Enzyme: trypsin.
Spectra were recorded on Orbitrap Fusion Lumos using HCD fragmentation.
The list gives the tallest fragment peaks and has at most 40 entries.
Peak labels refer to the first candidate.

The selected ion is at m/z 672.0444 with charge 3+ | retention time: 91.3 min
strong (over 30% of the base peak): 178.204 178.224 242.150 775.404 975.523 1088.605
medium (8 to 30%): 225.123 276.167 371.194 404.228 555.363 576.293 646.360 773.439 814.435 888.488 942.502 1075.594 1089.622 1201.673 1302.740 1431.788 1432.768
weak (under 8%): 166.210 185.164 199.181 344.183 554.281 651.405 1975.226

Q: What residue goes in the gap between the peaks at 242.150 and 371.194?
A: The gap equals 129.044 and corresponds to glutamate (E), which has a residue mass of 129.043.

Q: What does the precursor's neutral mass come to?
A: 2013.111 Da, from (m/z − 1.00728) × 3.

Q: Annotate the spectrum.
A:
225.123 b2-NH3
242.150 b2
276.167 y2
344.183 internal IET
371.194 b3
404.228 y3
646.360 y4
775.404 y5
888.488 y6
942.502 y15-NH3^2+
975.523 y7
1088.605 y8
1201.673 y9
1302.740 y10
1431.788 y11

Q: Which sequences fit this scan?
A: LQEVIETLLSLEK(+114.04)QTR
Probability correct: 99%

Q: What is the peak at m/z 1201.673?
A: m/z 1201.673 represents y9, namely the last 9 residues (LLSLEKQTR), charge 1+.

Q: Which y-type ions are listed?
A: y2, y3, y4, y5, y6, y7, y8, y9, y10 and y11.

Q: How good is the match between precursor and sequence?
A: Error +0.4 ppm vs. calculated m/z 672.0441.